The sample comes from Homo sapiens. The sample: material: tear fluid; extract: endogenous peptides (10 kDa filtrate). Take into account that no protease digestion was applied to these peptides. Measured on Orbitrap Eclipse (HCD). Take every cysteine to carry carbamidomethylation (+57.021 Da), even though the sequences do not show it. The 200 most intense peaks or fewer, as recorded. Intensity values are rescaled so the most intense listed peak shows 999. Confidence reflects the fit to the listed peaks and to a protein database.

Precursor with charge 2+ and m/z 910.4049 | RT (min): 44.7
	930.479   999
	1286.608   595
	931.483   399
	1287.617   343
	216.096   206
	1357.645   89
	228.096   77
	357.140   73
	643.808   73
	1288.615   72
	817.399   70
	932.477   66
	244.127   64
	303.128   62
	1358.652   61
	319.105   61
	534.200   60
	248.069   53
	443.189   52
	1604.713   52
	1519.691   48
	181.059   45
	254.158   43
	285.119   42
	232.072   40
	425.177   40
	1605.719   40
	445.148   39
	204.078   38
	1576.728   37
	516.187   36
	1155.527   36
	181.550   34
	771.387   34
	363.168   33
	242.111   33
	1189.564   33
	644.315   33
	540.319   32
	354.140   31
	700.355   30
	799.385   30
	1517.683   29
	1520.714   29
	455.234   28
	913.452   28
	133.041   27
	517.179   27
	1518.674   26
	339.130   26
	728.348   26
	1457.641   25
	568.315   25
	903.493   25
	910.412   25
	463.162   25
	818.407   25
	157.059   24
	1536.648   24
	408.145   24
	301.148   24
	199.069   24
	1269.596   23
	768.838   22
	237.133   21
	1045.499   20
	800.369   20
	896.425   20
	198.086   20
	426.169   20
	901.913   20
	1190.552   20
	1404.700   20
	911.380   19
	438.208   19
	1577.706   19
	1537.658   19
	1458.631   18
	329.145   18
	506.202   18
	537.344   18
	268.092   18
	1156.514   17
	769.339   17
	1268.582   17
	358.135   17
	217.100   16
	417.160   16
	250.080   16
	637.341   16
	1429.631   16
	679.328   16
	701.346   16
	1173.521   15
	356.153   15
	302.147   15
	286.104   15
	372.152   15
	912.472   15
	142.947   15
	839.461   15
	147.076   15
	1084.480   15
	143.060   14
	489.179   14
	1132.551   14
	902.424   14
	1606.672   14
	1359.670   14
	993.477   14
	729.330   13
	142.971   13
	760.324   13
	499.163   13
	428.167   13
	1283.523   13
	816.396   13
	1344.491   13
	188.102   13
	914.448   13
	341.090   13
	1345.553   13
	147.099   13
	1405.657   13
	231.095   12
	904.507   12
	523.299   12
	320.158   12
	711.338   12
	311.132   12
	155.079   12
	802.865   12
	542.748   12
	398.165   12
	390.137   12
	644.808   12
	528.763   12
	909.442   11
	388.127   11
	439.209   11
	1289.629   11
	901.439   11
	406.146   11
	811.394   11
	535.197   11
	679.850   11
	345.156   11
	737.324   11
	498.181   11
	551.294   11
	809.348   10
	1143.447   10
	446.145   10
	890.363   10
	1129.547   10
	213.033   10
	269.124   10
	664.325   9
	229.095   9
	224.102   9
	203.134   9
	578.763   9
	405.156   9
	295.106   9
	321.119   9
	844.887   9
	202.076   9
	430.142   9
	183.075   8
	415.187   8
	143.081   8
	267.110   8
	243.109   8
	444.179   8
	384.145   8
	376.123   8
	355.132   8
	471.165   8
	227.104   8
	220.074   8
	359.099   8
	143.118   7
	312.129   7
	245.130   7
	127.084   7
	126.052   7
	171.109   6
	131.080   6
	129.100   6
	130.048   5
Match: SQSCAPGSDPRSNLCAL, 99%
Modified residues: only the fixed ones | Elemental formula: C71H118N24O28S2 | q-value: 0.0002 | Protein match: Lactotransferrin (LTF, P02788) | Residues: 509-525 | Species: Homo sapiens | Measured neutral mass: 1818.795 Da | Residues the ladder does not order: S1-Q2, P10-L14, A16-L17
Ions assigned: 930.479 is y8 | 1286.608 is y12 | 931.483 is y8 iso1 | 1287.617 is y12 iso1 | 216.096 is b2 | 1357.645 is y13 | 357.140 is internal-PGSD | 643.808 is y12++ | 1288.615 is y12 iso2 | 303.128 is b3 | 1358.652 is y13 iso1 | 319.105 is internal-SCA | 534.200 is b5 | 248.069 is internal-SC | 1604.713 is y15 | 285.119 is b3-H2O | 232.072 is internal-CA | 1605.719 is y15 iso1 | 445.148 is b4-H2O | 204.078 is internal-CA-CO | 516.187 is b5-H2O | 363.168 is y3 | 242.111 is internal-PGS | 1189.564 is y11 | 644.315 is y12++ iso1 | 1517.683 is y14 | 455.234 is internal-PRSN | 913.452 is y8-NH3 | 133.041 is imm C(cam) | 517.179 is b5-NH3 | 1518.674 is y14 iso1 | 728.348 is internal-PRSNLC | 1457.641 is b14 | 568.315 is internal-PRSNL | 463.162 is b4 | 199.069 is b2-NH3 | 1269.596 is y12-NH3 | 1045.499 is y9 | 198.086 is b2-H2O | 1458.631 is b14 iso1 | 506.202 is a5 | 1268.582 is y12-H2O | 217.100 is b2 iso1 | 679.328 is y13++ | 286.104 is b3-NH3 | 912.472 is y8-H2O | 1132.551 is y10 | 729.330 is b14++ | 816.396 is y7-NH3 | 188.102 is a2 | 914.448 is y8-NH3 iso1 | 155.079 is internal-PG | 802.865 is y15++ | 1289.629 is y12 iso3 | 345.156 is y3-H2O | 809.348 is b15++ | 224.102 is internal-PGS-H2O | 220.074 is internal-SC-CO